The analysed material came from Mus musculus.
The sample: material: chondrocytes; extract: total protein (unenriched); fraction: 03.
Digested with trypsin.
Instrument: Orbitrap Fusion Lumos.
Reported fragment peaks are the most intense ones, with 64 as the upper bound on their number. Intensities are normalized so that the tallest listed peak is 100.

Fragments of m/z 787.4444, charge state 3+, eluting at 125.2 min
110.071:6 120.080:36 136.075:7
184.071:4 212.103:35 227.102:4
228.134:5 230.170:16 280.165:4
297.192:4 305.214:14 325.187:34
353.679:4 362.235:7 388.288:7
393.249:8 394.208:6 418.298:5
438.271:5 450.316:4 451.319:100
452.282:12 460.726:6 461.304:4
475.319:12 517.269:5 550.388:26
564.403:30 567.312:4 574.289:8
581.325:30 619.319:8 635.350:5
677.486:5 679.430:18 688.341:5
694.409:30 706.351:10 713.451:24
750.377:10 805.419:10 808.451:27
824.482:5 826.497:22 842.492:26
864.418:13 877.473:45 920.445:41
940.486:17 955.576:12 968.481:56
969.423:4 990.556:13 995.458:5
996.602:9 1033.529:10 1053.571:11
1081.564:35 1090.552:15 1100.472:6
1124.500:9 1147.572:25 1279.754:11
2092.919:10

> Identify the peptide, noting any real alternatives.
[+304.2071]-FEINC[+57.0215]IPNLIEYVK[+304.2071] (secure)

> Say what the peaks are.
imm F 120.080, imm Y 136.075, PN internal 212.103, IN internal 228.134, cleaved tag 305.214, IPN internal 325.187, IPNL internal 438.271, y1 451.319, b1 452.282, y2 550.388, PNLIE internal 567.312, b2 581.325, b3 694.409, y3 713.451, b4 808.451, y4-H2O 824.482, y4 842.492, a5 940.486, y5 955.576, b5 968.481, a6 1053.571, b6 1081.564, y8 1279.754

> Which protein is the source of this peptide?
Protein virilizer homolog (Virma, A2AIV2), residues 902 to 915.

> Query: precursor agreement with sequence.
Since the calculated m/z is 787.4442, the error works out to +0.3 ppm.

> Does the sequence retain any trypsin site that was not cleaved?
There are none.

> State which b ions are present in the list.
b1, b2, b3, b4, b5 and b6.